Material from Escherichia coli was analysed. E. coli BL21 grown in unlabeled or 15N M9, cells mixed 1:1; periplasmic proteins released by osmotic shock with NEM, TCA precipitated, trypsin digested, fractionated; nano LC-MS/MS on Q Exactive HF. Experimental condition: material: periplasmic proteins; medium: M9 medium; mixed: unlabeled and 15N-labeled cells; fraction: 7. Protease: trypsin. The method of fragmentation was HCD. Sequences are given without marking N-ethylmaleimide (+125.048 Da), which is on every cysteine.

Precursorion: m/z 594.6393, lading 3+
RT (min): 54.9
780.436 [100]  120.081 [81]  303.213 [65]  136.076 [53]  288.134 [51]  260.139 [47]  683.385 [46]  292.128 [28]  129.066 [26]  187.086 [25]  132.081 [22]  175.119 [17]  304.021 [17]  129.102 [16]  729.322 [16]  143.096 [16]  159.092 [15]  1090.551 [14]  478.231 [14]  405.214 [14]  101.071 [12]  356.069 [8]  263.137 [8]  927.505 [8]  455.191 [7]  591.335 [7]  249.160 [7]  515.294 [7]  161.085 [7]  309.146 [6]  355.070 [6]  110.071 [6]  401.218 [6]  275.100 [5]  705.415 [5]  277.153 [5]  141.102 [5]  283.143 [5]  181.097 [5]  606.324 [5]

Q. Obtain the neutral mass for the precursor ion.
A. From (m/z − 1.00728) × 3 we get 1780.896 Da.

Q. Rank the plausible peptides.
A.
* TWLYQYFPPAPDKR	99%

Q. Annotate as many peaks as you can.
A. Q immonium (101.07), F immonium (120.08), Y immonium (136.08), W immonium (159.09), y1 (175.12), internal LY-CO (249.16), a2 (260.14), internal LY (277.15), b2 (288.13), internal YQ (292.13), y2 (303.21), b3 (401.22), internal LYQ (405.21), internal YQY (455.19), internal PPAPD (478.23), y4 (515.29), internal PPAPDK (606.32), y6 (683.39), y7 (780.44), y8 (927.51)

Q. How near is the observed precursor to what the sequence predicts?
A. The theoretical value, m/z 594.6385, yields a relative error of +1.3 ppm.

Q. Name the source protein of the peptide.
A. Glucans biosynthesis protein D (mdoD, Q8X9V1), residues 529 to 542.